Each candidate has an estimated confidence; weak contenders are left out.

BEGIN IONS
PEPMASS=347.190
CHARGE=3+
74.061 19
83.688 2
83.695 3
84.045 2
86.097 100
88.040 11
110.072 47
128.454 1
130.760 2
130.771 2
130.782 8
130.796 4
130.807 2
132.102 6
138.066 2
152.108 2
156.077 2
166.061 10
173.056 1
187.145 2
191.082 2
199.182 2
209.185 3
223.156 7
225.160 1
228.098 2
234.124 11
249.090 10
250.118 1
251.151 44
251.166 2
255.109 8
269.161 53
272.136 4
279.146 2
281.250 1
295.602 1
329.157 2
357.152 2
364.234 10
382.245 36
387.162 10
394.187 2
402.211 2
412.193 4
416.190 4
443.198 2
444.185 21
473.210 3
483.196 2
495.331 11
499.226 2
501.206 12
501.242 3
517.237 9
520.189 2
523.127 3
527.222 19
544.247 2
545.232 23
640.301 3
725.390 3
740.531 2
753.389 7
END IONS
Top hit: DRDGTIIHL - 99%
Mods: none
Molecular formula: C44H74N14O15
Intensity explained: 77%
From protein: Tyrosine-protein phosphatase non-receptor type 6 (PTPN6, P29350)
Protein's organism: Homo sapiens
Stretches of unproven order: D1-R2
Fragment matches:
immonium L/I	86.097
y2	269.161
immonium H	110.072
y2-H2O	251.151
y3	382.245
b5	545.232
b4	444.185
b5-H2O	527.222
immonium T	74.061
a1	88.040
y4	495.331
y3-H2O	364.234
b3	387.162
a5	517.237
b2-NH3	255.109
b7-H2O	753.389
y1	132.102
a4	416.190
b2	272.136
b6-H2O	640.301
int(RDG)	329.157
int(DG)	173.056

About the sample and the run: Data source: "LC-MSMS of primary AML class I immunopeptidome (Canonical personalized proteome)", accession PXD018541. The specimen is from Homo sapiens. A protease was not used on the sample before the peptides were measured. Instrument for these spectra: Q Exactive HF.